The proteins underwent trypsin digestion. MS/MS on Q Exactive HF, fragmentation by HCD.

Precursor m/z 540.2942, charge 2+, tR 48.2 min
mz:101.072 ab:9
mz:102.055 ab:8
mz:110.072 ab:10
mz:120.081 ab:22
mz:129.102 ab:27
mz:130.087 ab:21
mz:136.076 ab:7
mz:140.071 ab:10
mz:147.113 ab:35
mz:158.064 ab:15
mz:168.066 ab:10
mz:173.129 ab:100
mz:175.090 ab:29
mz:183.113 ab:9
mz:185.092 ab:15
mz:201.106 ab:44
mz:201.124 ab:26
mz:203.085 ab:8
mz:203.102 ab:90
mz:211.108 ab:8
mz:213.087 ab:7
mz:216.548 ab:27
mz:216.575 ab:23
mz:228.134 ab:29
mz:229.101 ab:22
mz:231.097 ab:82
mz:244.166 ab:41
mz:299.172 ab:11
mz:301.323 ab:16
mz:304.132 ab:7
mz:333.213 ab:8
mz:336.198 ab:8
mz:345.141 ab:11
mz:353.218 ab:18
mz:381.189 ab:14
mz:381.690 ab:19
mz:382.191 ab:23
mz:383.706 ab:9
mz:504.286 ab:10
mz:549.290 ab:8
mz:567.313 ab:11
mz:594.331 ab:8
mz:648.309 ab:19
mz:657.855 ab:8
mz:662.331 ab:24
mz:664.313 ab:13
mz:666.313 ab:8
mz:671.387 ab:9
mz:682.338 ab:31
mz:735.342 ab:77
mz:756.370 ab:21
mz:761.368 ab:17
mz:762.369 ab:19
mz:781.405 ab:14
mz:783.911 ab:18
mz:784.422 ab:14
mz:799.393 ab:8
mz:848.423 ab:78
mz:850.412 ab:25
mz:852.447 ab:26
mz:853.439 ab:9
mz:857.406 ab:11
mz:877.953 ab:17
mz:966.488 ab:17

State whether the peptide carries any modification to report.
Nope.

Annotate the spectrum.
y1 +K = 147.113, y3 +SV = 333.213, y5 +YA = 567.313, y6 +D = 682.338, y7 +V = 781.405, y8 +A = 852.447, y9 +N = 966.488, b2 +IN = 228.134, b3 +A = 299.172, y1-H2O = 129.102, y1-NH3 = 130.087, b2-NH3 = 211.108, immonium Y = 136.076

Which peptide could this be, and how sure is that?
{"INAVDYASVK": "90%"}

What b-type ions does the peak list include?
b2 and b3.

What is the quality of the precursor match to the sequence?
Calc. m/z 540.2902, error +7.4 ppm.

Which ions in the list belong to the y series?
y1, y3, y5, y6, y7, y8 and y9.

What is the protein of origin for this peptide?
Putative protein-lysine deacylase ABHD14B (Abhd14b, Q8VCR7), residues 142 to 151.